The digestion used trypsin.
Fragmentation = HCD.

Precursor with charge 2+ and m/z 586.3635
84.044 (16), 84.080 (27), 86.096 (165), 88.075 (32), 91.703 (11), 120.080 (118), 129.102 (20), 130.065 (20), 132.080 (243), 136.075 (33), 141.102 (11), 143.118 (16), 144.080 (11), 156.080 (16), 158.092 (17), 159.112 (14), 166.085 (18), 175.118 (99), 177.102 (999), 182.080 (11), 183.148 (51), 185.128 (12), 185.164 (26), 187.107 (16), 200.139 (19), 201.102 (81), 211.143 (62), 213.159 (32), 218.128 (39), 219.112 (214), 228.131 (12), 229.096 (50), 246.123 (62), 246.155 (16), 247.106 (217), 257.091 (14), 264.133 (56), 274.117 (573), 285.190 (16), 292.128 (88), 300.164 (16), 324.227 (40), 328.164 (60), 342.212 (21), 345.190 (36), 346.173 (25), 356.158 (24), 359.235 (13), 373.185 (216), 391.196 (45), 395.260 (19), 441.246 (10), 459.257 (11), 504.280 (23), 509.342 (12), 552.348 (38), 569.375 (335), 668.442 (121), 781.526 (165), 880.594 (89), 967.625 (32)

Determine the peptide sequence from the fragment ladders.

The precursor sits at m/z 586.3635 with charge 2+, so the neutral mass is 1170.712 Da.

y series read C-terminus first; origin at water plus a proton (19.018):
y1 175.118: +156.100 = R
y2 246.155: +71.037 = A
y3 359.235: +113.080 = L/I
y5 569.375: +210.140 = a gap that fits L/I + P (order open)
y6 668.442: +99.067 = V
y7 781.526: +113.084 = L/I
y8 880.594: +99.068 = V
y9 967.625: +87.031 = S
Going from the last y ion to the whole peptide (MH+): 204.09 = F with the terminal +57.02

b ladder from the N-terminus, baseline proton = 1.007:
b2 292.128: +291.121 = a gap that fits Q + Y (order open)
b3 391.196: +99.068 = V
b4 504.280: +113.084 = L/I

From these steps alone: (+57.02)-FSVLV(210.140 Da)LAR. I and L are not distinguished.

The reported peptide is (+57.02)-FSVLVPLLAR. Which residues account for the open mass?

- PL: calculated 210.137, observed 210.140
Whole peptide: calculated 1170.712 Da, measured 1170.712.

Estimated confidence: strong
Fragment assignments: 86.096 is L/I immonium, 120.080 is F immonium, 158.092 is y1-NH3, 159.112 is SV-CO internal, 175.118 is y1, 177.102 is a1, 183.148 is PL-CO internal, 185.128 is LA internal, 185.164 is VL-CO internal, 187.107 is SV internal, 211.143 is PL internal, 213.159 is VL internal, 246.155 is y2, 264.133 is a2, 274.117 is b2-H2O, 285.190 is y5(2+), 292.128 is b2, 324.227 is PLL internal, 342.212 is y3-NH3, 359.235 is y3, 373.185 is b3-H2O, 391.196 is b3, 504.280 is b4, 552.348 is y5-NH3, 569.375 is y5, 668.442 is y6, 781.526 is y7, 880.594 is y8, 967.625 is y9